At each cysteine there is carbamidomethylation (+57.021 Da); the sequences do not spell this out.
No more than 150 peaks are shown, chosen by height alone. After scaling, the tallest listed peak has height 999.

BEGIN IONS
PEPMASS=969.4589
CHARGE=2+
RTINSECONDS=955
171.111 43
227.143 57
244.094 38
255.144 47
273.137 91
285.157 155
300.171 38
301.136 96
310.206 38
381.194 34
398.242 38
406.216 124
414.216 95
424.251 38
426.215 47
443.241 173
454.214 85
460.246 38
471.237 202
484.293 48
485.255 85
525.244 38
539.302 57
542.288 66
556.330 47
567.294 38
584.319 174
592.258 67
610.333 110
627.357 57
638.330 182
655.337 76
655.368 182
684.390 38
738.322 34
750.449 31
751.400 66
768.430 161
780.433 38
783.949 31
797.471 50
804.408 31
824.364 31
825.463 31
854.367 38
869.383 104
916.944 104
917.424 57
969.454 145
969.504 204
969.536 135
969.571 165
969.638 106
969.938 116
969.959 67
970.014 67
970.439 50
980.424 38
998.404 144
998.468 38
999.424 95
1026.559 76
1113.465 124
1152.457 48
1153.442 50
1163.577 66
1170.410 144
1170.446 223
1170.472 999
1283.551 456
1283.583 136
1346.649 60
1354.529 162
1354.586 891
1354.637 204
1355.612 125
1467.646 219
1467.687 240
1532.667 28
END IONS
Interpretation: GINWIAIGDENYGEGSSR (very strong, 99%)
PTMs: none
Chemical formula: C83H124N24O30
Monoisotopic mass: 1936.8915 Da
Mass error: +6.0 ppm
Matched intensity: 58%
Bonds covered: 10 of 17
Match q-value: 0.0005
Precursor neutral mass: 1936.903 Da
Assignments:
ion	m/z
b2	171.111
int(EN)	244.094
b3	285.157
int(WI)	300.171
int(INW)	414.216
a4	443.241
b4-NH3	454.214
b4	471.237
int(WIAI)	484.293
int(NWIA)	485.255
a5	556.330
b5-NH3	567.294
b5	584.319
y6	592.258
b6-NH3	638.330
b6	655.368
y7-NH3	738.322
b7-NH3	751.400
b7	768.430
a8	797.471
b8	825.463
y8	869.383
p 2+	969.454
y9-H2O	980.424
y9	998.404
y10	1113.465
y11-H2O	1152.457
y11-NH3	1153.442
y11	1170.472
y12	1283.551
b12	1346.649
y13	1354.586
y14	1467.687

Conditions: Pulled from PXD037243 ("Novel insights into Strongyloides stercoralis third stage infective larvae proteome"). The sample derives from Strongyloides stercoralis. Recorded for this sample: material: infective third-stage larvae (iL3); time: 3 days agar plate culture; extract: RapiGest SF in TEAB lysate, tryptic digest. Proteins were digested with trypsin. Source instrument: TripleTOF 5600.